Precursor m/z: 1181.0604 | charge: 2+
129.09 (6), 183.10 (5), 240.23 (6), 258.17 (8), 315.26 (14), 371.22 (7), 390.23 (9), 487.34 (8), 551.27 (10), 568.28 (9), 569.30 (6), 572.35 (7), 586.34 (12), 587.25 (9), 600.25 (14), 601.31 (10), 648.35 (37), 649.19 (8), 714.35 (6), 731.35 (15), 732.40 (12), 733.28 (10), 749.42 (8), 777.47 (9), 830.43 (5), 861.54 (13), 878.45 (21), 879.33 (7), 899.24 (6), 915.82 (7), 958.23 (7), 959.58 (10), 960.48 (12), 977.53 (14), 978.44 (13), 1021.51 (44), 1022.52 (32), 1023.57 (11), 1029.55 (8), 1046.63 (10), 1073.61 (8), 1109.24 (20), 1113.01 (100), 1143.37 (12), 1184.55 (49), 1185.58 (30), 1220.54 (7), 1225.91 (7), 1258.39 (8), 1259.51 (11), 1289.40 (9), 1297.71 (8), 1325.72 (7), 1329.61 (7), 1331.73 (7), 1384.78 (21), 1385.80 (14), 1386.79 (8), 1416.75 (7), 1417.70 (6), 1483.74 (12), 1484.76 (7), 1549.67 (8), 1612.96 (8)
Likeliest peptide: [Acetyl]-TNLNTYEVSIYPFEPSTDTK
Match probability: 0.80
Fragment annotation: 129.09 (y(1)-H2O), 240.23 (b(2)-H2O), 258.17 (b(2)), 371.22 (b(3)), 551.27 (y(5)), 568.28 (b(5)-H2O), 586.34 (b(5)), 648.35 (y(6)), 649.19 (y(6) M+1), 731.35 (b(6)-H2O), 749.42 (b(6)), 777.47 (y(7)), 861.54 (b(7)-NH3), 878.45 (b(7)), 879.33 (b(7) M+1), 959.58 (b(8)-H2O), 960.48 (b(8)-NH3), 977.53 (b(8)), 1021.51 (y(9)), 1022.52 (y(9) M+1), 1046.63 (b(9)-H2O), 1184.55 (y(10)), 1185.58 (y(10) M+1), 1297.71 (y(11)), 1384.78 (y(12)), 1385.80 (y(12) M+1), 1483.74 (y(13)), 1484.76 (y(13) M+1), 1612.96 (y(14))

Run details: Origin (species): Arabidopsis thaliana. Digest: trypsin. The data come from Orbitrap Fusion. Fragment masses are of low resolution, good to about 0.5 m/z.